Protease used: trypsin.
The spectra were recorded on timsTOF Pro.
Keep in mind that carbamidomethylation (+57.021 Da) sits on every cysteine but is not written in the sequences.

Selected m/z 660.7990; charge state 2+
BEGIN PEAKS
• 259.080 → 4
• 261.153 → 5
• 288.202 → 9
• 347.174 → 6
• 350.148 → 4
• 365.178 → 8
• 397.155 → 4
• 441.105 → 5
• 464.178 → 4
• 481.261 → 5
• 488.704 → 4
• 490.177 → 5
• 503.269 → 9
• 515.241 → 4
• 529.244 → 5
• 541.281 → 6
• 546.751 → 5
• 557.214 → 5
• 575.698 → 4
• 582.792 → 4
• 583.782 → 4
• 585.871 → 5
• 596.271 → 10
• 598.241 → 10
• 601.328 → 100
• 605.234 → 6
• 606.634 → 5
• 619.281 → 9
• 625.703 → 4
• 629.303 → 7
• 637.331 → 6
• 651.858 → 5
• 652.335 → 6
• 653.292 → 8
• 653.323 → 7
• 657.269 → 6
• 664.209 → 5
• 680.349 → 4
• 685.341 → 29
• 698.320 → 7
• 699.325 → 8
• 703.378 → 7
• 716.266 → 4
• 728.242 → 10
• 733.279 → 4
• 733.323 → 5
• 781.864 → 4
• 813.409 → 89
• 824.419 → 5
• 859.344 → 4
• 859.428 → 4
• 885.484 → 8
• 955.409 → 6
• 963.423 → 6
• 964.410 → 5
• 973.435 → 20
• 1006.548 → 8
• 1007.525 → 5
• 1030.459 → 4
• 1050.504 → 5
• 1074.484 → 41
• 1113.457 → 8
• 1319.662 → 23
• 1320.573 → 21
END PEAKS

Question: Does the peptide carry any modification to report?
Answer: Yes, list oxidation on M2.

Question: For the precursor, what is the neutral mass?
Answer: Evaluating 2 × (m/z − 1.00728) gives 1319.583 Da.

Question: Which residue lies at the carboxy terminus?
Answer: Arginine, symbol R.

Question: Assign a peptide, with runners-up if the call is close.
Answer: VM[Oxidation]TCPDPSELR [very high]

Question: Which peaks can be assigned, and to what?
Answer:
288.20 → y2
490.18 → b4-H2O
601.33 → y5
605.23 → b5
699.33 → y6-NH3
813.41 → y7
973.44 → y8
1074.48 → y9

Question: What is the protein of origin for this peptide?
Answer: C3/C5 convertase (F1DRC4, Oncorhynchus mykiss), residues 85 to 95; it is shared, with other genes numbering 2.